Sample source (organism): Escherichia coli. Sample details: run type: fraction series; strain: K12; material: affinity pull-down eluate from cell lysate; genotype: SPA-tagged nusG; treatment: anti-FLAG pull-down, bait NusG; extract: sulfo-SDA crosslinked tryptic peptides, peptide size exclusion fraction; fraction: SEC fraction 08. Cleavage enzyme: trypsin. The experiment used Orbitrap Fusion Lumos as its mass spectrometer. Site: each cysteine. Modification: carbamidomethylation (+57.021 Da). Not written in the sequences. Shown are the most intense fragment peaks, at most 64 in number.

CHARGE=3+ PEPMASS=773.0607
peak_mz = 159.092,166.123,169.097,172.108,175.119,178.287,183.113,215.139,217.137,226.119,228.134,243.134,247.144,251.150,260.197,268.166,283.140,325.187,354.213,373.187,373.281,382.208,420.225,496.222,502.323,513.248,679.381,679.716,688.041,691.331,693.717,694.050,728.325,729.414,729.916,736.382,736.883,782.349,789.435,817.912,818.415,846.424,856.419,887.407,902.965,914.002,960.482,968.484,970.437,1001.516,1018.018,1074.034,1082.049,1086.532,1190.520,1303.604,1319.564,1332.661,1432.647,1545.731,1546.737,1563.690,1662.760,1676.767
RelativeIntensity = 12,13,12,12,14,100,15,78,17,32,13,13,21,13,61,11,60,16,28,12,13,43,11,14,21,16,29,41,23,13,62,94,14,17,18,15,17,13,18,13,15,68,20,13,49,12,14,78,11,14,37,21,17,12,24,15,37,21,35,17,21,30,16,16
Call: GPQVMLGYWQRPDATDEIIK (firm)
Modifications: none
Molecular formula: C104H161N27O31S
Precursor error: +1.3 ppm
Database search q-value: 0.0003
Measured neutral mass: 2316.160 Da
Residues the ladder does not order: G1-P2, L6-G7, W9-R11, P12-D13, A14-D16, I19-K20
Ion assignments:
  159.092 imm(W)
  260.197 y2+
  283.140 b3+
  325.187 PQV internal
  354.213 a4+
  373.281 y3+
  382.208 b4+
  496.222 b5-NH3+
  502.323 y4+
  513.248 b5+
  736.382 y12++
  736.883 y12++ iso1
  789.435 y7+
  817.912 y13++
  818.415 y13++ iso1
  846.424 b8+
  902.965 y15++
  968.484 y16++
  1001.516 y9+
  1018.018 y17++
  1082.049 y18++